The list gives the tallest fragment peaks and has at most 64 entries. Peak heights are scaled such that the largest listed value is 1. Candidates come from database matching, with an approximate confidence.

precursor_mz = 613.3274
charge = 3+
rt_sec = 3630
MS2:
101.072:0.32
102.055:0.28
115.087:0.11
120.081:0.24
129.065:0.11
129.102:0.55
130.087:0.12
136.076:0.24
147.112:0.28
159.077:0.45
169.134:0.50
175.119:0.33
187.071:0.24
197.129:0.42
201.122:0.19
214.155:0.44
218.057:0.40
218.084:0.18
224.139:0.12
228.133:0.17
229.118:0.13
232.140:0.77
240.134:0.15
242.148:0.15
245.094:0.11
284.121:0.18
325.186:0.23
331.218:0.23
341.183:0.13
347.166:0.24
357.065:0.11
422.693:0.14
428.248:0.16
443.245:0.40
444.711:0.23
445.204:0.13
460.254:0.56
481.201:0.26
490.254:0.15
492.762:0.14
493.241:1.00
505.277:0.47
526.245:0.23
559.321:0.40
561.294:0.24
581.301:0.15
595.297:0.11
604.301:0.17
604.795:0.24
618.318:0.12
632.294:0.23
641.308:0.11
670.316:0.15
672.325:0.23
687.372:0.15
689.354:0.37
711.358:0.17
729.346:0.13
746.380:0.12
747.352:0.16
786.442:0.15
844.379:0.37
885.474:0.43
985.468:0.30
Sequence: [Carbamidomethyl]-EKLPGELEPVQATQNK, weak or E[Carbamidomethyl]KLPGELEPVQATQNK, very weak or EKLPGE[Carbamidomethyl]LEPVQATQNK, very weak
Assignments (top candidate): 101.07: immonium Q | 102.06: immonium E | 129.10: y1-H2O+ | 130.09: y1-NH3+ | 147.11: y1+ | 159.08: a1+ | 187.07: b1+ | 428.25: b3+ | 443.25: y8++ | 490.25: y4+ | 561.29: y5+ | 672.33: y6-NH3+ | 689.35: y6+ | 711.36: b6+ | 885.47: y8+

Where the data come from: The analysed material came from Homo sapiens. Recorded for this sample: material: CD4+ T helper cells (TH0 culture); treatment: UV crosslinking; extract: oligo-dT RNA interactome capture eluate, RNase treated. The proteins underwent trypsin digestion. Spectra were acquired by HCD fragmentation; the instrument was Q Exactive HF.